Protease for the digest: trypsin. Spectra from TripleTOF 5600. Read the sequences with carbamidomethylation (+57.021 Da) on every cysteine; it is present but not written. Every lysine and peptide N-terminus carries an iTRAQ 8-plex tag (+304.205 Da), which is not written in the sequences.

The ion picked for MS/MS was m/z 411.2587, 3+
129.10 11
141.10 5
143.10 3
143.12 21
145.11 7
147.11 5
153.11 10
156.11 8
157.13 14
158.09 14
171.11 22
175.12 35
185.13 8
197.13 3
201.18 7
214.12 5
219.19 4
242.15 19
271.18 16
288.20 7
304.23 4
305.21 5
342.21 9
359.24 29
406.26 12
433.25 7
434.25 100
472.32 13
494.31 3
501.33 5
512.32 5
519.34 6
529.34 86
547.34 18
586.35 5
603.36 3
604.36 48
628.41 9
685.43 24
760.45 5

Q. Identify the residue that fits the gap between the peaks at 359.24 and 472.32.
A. Taking the difference yields 113.08, in agreement with leucine or isoleucine (L/I), residue mass 113.08.

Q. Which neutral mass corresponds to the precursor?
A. 1230.754 Da; that is (m/z − 1.00728) times 3.

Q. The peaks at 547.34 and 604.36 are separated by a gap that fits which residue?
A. They sit 57.02 apart, and that matches glycine (G) (residue mass 57.02).

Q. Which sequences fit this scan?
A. ELGVGLALR (99%)

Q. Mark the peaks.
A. 143.12 [int. LG-CO], 157.13 [int. LA-CO], 158.09 [y1-NH3], 171.11 [int. LG], 175.12 [y1], 185.13 [int. LA], 214.12 [int. GVG], 242.15 [int. GLA], 271.18 [y2-NH3], 288.20 [y2], 305.21 [whole tag], 342.21 [y3-NH3], 359.24 [y3], 406.26 [a1], 434.25 [b1], 472.32 [y4], 512.32 [y5-NH3], 519.34 [a2], 529.34 [y5], 547.34 [b2], 586.35 [b3-H2O], 604.36 [b3], 628.41 [y6], 685.43 [y7], 760.45 [b5]

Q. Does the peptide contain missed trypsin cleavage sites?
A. Count: 0.